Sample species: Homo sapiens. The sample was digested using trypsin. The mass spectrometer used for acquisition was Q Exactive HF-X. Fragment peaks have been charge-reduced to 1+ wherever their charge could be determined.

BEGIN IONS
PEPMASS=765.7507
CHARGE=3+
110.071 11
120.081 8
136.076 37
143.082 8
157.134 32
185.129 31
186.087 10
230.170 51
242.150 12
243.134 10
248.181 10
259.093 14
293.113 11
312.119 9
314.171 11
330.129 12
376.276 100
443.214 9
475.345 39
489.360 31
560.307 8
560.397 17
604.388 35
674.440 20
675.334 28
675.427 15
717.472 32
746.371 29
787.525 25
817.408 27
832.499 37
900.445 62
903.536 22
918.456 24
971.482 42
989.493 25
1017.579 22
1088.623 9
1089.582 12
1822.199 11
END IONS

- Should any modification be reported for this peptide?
  Yes, report a TMT 6/10/11-plex tag on the N-terminus, carbamidomethylation on C1 and a TMT 6/10/11-plex tag on K17.

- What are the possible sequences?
    [+229.1629]-C[+57.0215]AVDAATAYENILNAIK[+229.1629] 0.99

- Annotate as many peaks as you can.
  136.076 is immonium Y | 143.082 is int AA | 157.134 is int AI-CO | 185.129 is int AI | 186.087 is int NA | 230.170 is cleaved tag | 293.113 is int YE | 376.276 is y1 | 489.360 is y2 | 560.307 is b3 | 560.397 is y3 | 674.440 is y4 | 675.334 is b4 | 746.371 is b5 | 787.525 is y5 | 817.408 is b6 | 900.445 is b7-H2O | 918.456 is b7 | 971.482 is b8-H2O | 989.493 is b8

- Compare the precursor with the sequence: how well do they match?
  From the calculated m/z, 765.7521, an error of -1.9 ppm follows.